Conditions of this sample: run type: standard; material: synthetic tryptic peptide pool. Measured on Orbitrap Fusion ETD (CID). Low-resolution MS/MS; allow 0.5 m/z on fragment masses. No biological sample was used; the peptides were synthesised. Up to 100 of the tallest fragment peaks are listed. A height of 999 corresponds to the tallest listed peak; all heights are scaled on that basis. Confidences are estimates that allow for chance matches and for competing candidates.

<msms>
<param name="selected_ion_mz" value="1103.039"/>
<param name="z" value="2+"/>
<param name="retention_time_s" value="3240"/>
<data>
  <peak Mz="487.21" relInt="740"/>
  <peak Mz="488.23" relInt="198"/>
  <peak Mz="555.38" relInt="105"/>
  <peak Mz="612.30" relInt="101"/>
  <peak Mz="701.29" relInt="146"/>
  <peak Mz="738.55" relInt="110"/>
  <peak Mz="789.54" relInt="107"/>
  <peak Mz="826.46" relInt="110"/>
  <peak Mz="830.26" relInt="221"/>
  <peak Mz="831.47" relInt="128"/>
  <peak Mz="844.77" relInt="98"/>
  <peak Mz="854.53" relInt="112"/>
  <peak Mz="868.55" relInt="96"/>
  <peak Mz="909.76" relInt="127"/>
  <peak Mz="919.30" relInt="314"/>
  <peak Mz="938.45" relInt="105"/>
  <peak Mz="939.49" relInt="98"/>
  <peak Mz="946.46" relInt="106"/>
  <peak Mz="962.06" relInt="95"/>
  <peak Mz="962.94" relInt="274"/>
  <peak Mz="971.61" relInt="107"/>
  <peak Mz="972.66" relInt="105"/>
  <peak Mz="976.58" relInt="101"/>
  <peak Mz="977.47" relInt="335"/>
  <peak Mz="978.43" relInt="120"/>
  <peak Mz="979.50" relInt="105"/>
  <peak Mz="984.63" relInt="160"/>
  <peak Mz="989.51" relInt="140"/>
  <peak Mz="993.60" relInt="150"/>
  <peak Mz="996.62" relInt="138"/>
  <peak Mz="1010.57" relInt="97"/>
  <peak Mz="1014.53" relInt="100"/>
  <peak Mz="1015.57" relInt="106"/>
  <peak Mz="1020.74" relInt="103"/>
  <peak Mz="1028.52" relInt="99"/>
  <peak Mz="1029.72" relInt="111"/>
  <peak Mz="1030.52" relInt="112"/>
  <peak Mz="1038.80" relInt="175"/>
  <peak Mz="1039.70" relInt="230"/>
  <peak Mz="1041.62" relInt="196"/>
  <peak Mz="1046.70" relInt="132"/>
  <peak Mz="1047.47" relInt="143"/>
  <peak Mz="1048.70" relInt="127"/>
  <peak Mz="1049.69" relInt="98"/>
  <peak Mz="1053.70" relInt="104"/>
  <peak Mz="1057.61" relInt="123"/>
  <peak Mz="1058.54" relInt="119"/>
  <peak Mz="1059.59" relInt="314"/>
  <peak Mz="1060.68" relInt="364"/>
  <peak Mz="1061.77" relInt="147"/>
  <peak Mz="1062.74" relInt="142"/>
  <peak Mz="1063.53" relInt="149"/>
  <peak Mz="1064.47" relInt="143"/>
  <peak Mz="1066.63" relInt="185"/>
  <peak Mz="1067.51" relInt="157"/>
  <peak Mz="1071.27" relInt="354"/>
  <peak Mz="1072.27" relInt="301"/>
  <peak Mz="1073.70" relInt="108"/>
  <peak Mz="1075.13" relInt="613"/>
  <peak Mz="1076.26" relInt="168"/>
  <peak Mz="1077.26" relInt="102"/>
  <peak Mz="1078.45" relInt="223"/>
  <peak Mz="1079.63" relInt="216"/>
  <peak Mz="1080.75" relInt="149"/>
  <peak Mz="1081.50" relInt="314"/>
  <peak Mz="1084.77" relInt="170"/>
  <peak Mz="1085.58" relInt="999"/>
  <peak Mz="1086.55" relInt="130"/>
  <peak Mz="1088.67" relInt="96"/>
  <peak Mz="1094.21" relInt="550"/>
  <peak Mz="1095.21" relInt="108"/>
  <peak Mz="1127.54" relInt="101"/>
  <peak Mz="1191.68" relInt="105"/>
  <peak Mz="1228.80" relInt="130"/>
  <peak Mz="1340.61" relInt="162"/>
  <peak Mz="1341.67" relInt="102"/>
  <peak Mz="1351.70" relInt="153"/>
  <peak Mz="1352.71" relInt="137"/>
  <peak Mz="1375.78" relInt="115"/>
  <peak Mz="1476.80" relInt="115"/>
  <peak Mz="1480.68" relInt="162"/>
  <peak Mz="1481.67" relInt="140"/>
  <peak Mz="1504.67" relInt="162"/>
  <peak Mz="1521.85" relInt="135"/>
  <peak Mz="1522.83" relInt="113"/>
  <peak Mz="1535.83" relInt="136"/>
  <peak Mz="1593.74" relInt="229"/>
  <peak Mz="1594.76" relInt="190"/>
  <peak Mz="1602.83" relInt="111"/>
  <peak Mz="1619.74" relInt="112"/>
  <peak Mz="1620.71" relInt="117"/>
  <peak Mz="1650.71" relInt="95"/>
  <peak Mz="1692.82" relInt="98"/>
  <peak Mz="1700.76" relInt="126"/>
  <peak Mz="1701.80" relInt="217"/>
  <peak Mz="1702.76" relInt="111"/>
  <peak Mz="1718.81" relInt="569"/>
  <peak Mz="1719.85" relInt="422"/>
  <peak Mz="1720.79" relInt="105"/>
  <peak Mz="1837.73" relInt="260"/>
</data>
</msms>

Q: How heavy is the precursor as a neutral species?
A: M = (m/z − 1.00728) × 2 = 2204.063 Da.

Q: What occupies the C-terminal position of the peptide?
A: Lysine, K.

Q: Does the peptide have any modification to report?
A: Modified: yes (carbamidomethylation on C9).

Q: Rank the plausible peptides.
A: QELAAVLEC(cam)LTFEDVPENK (almost certain)

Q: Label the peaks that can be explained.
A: 487.21 [y4] | 1718.81 [b15] | 1094.21 [precursor-H2O^2] | 1719.85 [b15+i] | 977.47 [y8] | 1593.74 [y13] | 1078.45 [y9] | 830.26 [y7] | 1701.80 [b15-NH3] | 488.23 [y4+i] | 1594.76 [y13+i] | 1504.67 [b13] | 1480.68 [y12] | 1351.70 [y11] | 701.29 [y6] | 1481.67 [y12+i] | 1352.71 [y11+i] | 1700.76 [b15-H2O] | 978.43 [y8+i] | 1620.71 [b14+i] | 1375.78 [b12] | 1619.74 [b14] | 854.53 [b8] | 1702.76 [b15-NH3+i] | 826.46 [a8] | 1191.68 [y10] | 612.30 [b6] | 1127.54 [b10] | 1014.53 [b9] | 1692.82 [y14]

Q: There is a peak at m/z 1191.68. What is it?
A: Peak m/z 1191.68 -> y10: the last 10 residues (LTFEDVPENK), charge 1+.

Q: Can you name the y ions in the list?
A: y4, y6, y7, y8, y9, y10, y11, y12, y13 and y14.